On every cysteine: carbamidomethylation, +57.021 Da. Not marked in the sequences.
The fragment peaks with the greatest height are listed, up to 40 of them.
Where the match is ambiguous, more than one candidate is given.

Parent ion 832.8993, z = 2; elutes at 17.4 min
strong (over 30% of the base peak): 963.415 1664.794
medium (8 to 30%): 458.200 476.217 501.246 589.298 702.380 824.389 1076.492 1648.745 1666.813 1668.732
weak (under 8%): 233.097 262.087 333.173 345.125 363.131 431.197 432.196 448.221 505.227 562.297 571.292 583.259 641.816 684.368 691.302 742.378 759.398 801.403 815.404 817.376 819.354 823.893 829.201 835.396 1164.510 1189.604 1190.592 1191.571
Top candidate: M[Oxidation]NTIIIGSQWGDEGK
Reliability: confident, 99%
Modifications: oxidation on M1 | Elemental formula: C71H113N19O25S | Error: -2.1 ppm | Share of listed intensity explained: 77% | Taxon: Akkermansia muciniphila | Precursor neutral mass: 1663.784 Da | Residues the ladder does not order: M1-N2, G11-D12, E13-K15
Interpreted peaks:
b2+	262.087
y3+	333.173
b3-H2O+	345.125
b3+	363.131
a4+	448.221
b4-H2O+	458.200
b4+	476.217
y5+	505.227
b5-H2O+	571.292
b5+	589.298
b6-H2O+	684.368
y6+	691.302
b6+	702.380
b7-NH3+	742.378
b7+	759.398
y7+	819.354
precursor-H2O++	823.893
precursor-NH3++	824.389
y9+	963.415
y10+	1076.492
y11+	1189.604
precursor+	1664.794

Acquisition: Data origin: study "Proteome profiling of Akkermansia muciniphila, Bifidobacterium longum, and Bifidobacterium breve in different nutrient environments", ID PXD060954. Material from Akkermansia muciniphila ATCC BAA-835 was analysed. The sample: strain: ATCC BAA-835; treatment: monoculture; medium: BHI base medium; material: cell pellet; time: 24 h. Digestion enzyme: trypsin. Measurements were performed with timsTOF Pro as the instrument.